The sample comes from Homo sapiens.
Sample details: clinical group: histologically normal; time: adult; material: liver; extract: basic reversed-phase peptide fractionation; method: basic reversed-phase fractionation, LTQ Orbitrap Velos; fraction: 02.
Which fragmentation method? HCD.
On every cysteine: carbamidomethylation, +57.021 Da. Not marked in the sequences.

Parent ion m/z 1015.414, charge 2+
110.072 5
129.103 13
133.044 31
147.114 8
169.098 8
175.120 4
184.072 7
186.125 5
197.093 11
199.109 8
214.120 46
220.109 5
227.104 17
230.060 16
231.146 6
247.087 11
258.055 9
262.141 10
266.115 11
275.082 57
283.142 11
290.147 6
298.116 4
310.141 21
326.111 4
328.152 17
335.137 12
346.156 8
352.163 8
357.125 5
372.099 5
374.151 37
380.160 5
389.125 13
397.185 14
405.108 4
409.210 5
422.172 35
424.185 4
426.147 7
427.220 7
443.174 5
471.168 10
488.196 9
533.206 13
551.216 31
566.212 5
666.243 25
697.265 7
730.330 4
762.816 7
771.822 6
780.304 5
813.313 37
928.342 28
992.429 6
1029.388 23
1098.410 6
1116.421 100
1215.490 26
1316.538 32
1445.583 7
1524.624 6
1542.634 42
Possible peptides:
* VNCNPETVSTDFDECDK - 99%
Elemental formula: C81H124N22O35S2 | Theoretical neutral mass: 2028.8041 Da | Intensity explained: 81% | Protein: Carbamoyl-phosphate synthase [ammonia], mitochondrial (CPS1, P31327) | Protein positions: 1013-1029 | Precursor neutral mass: 2028.813 Da | Order not shown by the fragments: V1-N2
Peak annotations:
- 129.103: y1-H2O
- 133.044: immonium C(cam)
- 147.114: y1
- 186.125: a2
- 197.093: b2-NH3
- 199.109: internal PE-CO
- 214.120: b2
- 227.104: internal PE
- 247.087: internal NC-CO
- 262.141: y2
- 275.082: internal NC
- 310.141: internal PET-H2O
- 328.152: internal PET
- 346.156: a3
- 357.125: b3-NH3
- 374.151: b3
- 389.125: internal NCN
- 405.108: internal DEC
- 422.172: y3
- 427.220: internal PETV
- 471.168: b4-NH3
- 488.196: b4
- 533.206: y4-H2O
- 551.216: y4
- 666.243: y5
- 697.265: b6-NH3
- 762.816: y13-H2O(2+)
- 771.822: y13(2+)
- 813.313: y6
- 928.342: y7
- 1029.388: y8
- 1098.410: y9-H2O
- 1116.421: y9
- 1215.490: y10
- 1316.538: y11
- 1445.583: y12
- 1524.624: y13-H2O
- 1542.634: y13